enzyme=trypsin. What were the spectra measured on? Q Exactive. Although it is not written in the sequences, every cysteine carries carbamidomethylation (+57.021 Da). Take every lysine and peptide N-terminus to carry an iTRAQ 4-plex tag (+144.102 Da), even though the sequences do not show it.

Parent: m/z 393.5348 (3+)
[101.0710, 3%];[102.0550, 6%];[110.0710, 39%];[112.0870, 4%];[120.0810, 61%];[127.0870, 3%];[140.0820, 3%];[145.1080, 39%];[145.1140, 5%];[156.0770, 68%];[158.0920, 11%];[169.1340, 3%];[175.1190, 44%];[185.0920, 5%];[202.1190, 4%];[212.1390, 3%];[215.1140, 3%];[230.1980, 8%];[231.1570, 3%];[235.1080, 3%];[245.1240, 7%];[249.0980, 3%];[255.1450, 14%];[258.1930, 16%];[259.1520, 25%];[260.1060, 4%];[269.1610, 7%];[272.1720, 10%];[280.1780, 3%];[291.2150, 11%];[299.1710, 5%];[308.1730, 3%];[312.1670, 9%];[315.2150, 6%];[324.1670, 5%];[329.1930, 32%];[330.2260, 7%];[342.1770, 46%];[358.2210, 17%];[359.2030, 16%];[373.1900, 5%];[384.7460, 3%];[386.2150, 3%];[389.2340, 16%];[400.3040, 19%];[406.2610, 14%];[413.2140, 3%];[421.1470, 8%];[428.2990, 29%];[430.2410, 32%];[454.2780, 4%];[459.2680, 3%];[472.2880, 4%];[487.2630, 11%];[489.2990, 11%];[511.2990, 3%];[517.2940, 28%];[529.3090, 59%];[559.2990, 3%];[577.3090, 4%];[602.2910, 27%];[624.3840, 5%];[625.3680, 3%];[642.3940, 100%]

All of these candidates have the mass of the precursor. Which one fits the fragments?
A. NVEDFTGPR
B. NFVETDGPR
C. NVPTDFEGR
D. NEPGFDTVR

A, sequence NVEDFTGPR.

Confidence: 0.99
Assignments:
102.0550  E immonium
112.0870  R-NH3 immonium
120.0810  F immonium
145.1080  tag ion
158.0920  y1-NH3
175.1190  y1
231.1570  a1
255.1450  y2-NH3
259.1520  b1
272.1720  y2
312.1670  y3-NH3
329.1930  y3
330.2260  a2
358.2210  b2
413.2140  y4-NH3
430.2410  y4
459.2680  a3
487.2630  b3
559.2990  y5-H2O
577.3090  y5
602.2910  b4